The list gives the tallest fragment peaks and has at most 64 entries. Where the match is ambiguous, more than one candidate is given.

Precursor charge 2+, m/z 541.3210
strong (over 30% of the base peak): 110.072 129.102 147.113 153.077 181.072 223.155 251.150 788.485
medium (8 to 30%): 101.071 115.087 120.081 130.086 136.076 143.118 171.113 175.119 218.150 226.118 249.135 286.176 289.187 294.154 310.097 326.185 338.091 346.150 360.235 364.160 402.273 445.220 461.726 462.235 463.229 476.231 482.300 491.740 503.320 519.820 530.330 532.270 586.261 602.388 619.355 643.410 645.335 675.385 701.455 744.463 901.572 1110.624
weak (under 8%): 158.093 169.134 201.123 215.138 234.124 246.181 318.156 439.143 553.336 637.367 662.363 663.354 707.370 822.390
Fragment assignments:
110.072: immonium H
129.102: y1-H2O
130.086: y1-NH3
147.113: y1
153.077: a1
181.072: b1
201.123: y2-NH3
215.138: int TL
218.150: y2
286.176: int SVV
289.187: y3
294.154: b2
402.273: y4
503.320: y5
602.388: y6
662.363: b6-H2O
701.455: y7
788.485: y8
901.572: y9
Sequence: [Carbamyl]-HLSVVTLAAK - 0.99
Modified residues: carbamylation on the N-terminus | Theoretical neutral mass: 1080.6291 Da | Error: -1.6 ppm | Explained intensity: 49% | Protein match: COP9 signalosome complex subunit 7a (COPS7A, Q9UBW8) | Location: 98-107 | Species: Homo sapiens | Residues the ladder does not order: none

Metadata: The sample comes from Homo sapiens. The sample: material: liver tissue; method: LC-MS/MS, Q Exactive HF. Enzyme: trypsin. Dissociation method: HCD.